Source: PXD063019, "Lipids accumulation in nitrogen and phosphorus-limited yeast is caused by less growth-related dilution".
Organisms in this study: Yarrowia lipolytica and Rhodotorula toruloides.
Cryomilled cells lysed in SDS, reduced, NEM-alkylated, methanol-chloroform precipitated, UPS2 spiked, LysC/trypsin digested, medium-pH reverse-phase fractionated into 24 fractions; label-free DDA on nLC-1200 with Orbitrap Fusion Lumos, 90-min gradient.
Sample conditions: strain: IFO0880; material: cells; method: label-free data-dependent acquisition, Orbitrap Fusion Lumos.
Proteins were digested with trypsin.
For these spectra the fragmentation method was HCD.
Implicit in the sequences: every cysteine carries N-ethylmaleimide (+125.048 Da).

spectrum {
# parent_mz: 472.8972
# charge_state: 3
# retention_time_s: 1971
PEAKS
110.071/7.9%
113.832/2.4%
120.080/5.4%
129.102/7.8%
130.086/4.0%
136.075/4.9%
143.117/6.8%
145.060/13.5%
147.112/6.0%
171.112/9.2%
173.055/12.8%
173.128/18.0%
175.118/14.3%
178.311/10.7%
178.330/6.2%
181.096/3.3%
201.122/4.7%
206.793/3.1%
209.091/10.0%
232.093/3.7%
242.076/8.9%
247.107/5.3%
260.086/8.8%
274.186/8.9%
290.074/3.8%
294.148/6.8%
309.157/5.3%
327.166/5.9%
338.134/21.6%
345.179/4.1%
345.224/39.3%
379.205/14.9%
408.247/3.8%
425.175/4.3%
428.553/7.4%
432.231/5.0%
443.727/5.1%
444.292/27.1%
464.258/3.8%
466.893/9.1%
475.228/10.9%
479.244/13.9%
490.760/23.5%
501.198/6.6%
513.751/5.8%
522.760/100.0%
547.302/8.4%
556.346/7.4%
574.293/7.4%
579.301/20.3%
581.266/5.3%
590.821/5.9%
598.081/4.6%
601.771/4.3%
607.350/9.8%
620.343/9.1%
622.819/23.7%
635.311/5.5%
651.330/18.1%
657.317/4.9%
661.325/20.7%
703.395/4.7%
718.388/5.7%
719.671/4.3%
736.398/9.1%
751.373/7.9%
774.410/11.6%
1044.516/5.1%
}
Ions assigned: y1+ at 147.112, y2+ at 294.148, y6+ at 620.343, y7++ at 379.205, y8++ at 443.727, y9++ at 479.244, y10+ at 1044.516, y10++ at 522.760, y11++ at 579.301, y12++ at 622.819, y13++ at 651.330, b2+ at 173.055, b3+ at 260.086, y1-H2O+ at 129.102, y1-NH3+ at 130.086, y6-CH4SO+ at 556.346, y10-CH4SO++ at 490.760, y10-H2O++ at 513.751, y11-CH4SO++ at 547.302, y12-CH4SO++ at 590.821, b3-H2O+ at 242.076, b10-H2O++ at 475.228, a2+ at 145.060, a3+ at 232.093, prec-H2O+++ at 466.893, GL-CO internal at 143.117, GL internal at 171.112, SI-CO internal at 173.128, SI internal at 201.122, GSIS internal at 345.179, SAEH internal at 425.175, imm(H) at 110.071
Shortlist: {"DGSISAEHGLGVM[Oxidation]K": "99%"}
Modifications: oxidation on M13
Theoretical neutral mass: 1415.6715 Da
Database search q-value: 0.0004
Taxon: Rhodotorula toruloides
Observed mass: 1415.670 Da
Residues the ladder does not order: G9-V12